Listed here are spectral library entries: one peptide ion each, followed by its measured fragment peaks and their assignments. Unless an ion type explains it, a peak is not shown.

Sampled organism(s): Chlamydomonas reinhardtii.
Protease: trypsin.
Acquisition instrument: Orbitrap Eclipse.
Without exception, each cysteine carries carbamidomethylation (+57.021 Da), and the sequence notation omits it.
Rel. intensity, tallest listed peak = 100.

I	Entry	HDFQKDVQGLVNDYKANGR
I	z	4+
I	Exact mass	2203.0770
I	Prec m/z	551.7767
m_z:354.693, RelativeIntensity:100, ion:y6 2+
m_z:417.221, RelativeIntensity:94, ion:y4
m_z:748.860, RelativeIntensity:63, ion:b13 2+
m_z:603.815, RelativeIntensity:49, ion:y11 2+
m_z:253.093, RelativeIntensity:38, ion:b2
m_z:545.316, RelativeIntensity:34, ion:y5
m_z:689.680, RelativeIntensity:31, ion:y18 3+
m_z:547.776, RelativeIntensity:30, ion:precursor-NH3 4+ iso1
m_z:386.174, RelativeIntensity:26, ion:b6 2+
m_z:659.333, RelativeIntensity:26, ion:y12-NH3 2+
m_z:937.448, RelativeIntensity:25, ion:y8
m_z:667.843, RelativeIntensity:24, ion:y12 2+
m_z:346.183, RelativeIntensity:23, ion:y3
m_z:528.220, RelativeIntensity:19, ion:b4
m_z:547.522, RelativeIntensity:19, ion:precursor-NH3 4+
m_z:823.406, RelativeIntensity:19, ion:y7
m_z:469.228, RelativeIntensity:17, ion:y8 2+
m_z:651.336, RelativeIntensity:14, ion:y17 3+
m_z:400.162, RelativeIntensity:13, ion:b3
m_z:435.708, RelativeIntensity:13, ion:b7 2+
m_z:753.332, RelativeIntensity:13, ion:b6-H2O
Match probability: 99%

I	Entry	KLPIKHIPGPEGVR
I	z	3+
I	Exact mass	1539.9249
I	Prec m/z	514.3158
m_z:711.378, RelativeIntensity:100, ion:y7
m_z:650.380, RelativeIntensity:69, ion:y12 2+
m_z:356.193, RelativeIntensity:49, ion:y7 2+
m_z:589.382, RelativeIntensity:29, ion:PIKHI internal
m_z:415.784, RelativeIntensity:26, ion:b7 2+
m_z:242.186, RelativeIntensity:15, ion:b2
m_z:830.561, RelativeIntensity:15, ion:b7
m_z:961.521, RelativeIntensity:14, ion:y9
m_z:707.423, RelativeIntensity:13, ion:y13 2+ iso1
m_z:706.922, RelativeIntensity:13, ion:y13 2+
m_z:175.119, RelativeIntensity:11, ion:y1
m_z:614.326, RelativeIntensity:11, ion:y6
m_z:824.462, RelativeIntensity:11, ion:y8
m_z:433.923, RelativeIntensity:9, ion:y12 3+
m_z:508.640, RelativeIntensity:7, ion:precursor-NH3 3+
m_z:557.304, RelativeIntensity:7, ion:y5
m_z:279.155, RelativeIntensity:6, ion:y5 2+
m_z:339.239, RelativeIntensity:6, ion:b3
m_z:331.209, RelativeIntensity:6, ion:y3
m_z:407.271, RelativeIntensity:5, ion:b7-NH3 2+
m_z:251.150, RelativeIntensity:5, ion:HI internal
m_z:699.467, RelativeIntensity:5, ion:b6-H2O
m_z:224.176, RelativeIntensity:5, ion:b2-H2O
m_z:545.312, RelativeIntensity:4, ion:y10 2+
m_z:379.245, RelativeIntensity:4, ion:IKH internal
m_z:225.160, RelativeIntensity:4, ion:b2-NH3
Match probability: 99%

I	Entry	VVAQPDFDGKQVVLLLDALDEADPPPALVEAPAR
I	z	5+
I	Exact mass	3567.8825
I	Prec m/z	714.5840
m_z:559.322, RelativeIntensity:100, ion:y11 2+
m_z:543.289, RelativeIntensity:44, ion:y5
m_z:510.795, RelativeIntensity:38, ion:y10 2+
m_z:642.357, RelativeIntensity:23, ion:y6
m_z:923.530, RelativeIntensity:22, ion:y9
m_z:414.246, RelativeIntensity:21, ion:y4
m_z:398.240, RelativeIntensity:20, ion:b4
m_z:199.144, RelativeIntensity:19, ion:b2
m_z:1020.583, RelativeIntensity:18, ion:y10
m_z:245.077, RelativeIntensity:18, ion:DE internal
m_z:919.507, RelativeIntensity:18, ion:b17 2+
m_z:749.409, RelativeIntensity:18, ion:b14 2+ iso1
m_z:343.209, RelativeIntensity:17, ion:y3
m_z:1117.635, RelativeIntensity:16, ion:y11
m_z:748.908, RelativeIntensity:14, ion:b14 2+
m_z:171.149, RelativeIntensity:14, ion:a2
m_z:755.441, RelativeIntensity:12, ion:y7
m_z:616.836, RelativeIntensity:11, ion:y12 2+
m_z:363.202, RelativeIntensity:10, ion:PPPA internal
m_z:316.114, RelativeIntensity:10, ion:DEA internal
m_z:955.026, RelativeIntensity:10, ion:b18 2+
m_z:862.997, RelativeIntensity:9, ion:b16 2+ iso2
m_z:462.269, RelativeIntensity:9, ion:y9 2+
m_z:805.451, RelativeIntensity:8, ion:b15 2+
m_z:229.118, RelativeIntensity:8, ion:LD internal
m_z:270.181, RelativeIntensity:8, ion:b3
m_z:692.366, RelativeIntensity:7, ion:b13 2+
m_z:431.141, RelativeIntensity:7, ion:DEAD internal
m_z:862.495, RelativeIntensity:7, ion:b16 2+ iso1
m_z:200.103, RelativeIntensity:6, ion:AQ internal
m_z:172.108, RelativeIntensity:6, ion:y3 2+
m_z:299.171, RelativeIntensity:6, ion:VAQ internal
m_z:861.994, RelativeIntensity:6, ion:b16 2+
m_z:455.285, RelativeIntensity:6, ion:LLLD internal
m_z:321.682, RelativeIntensity:5, ion:y6 2+
m_z:415.181, RelativeIntensity:5, ion:DALD internal
m_z:476.286, RelativeIntensity:5, ion:PPPAL internal
m_z:300.155, RelativeIntensity:5, ion:LDA internal
m_z:342.201, RelativeIntensity:5, ion:LLD internal
Match probability: 99%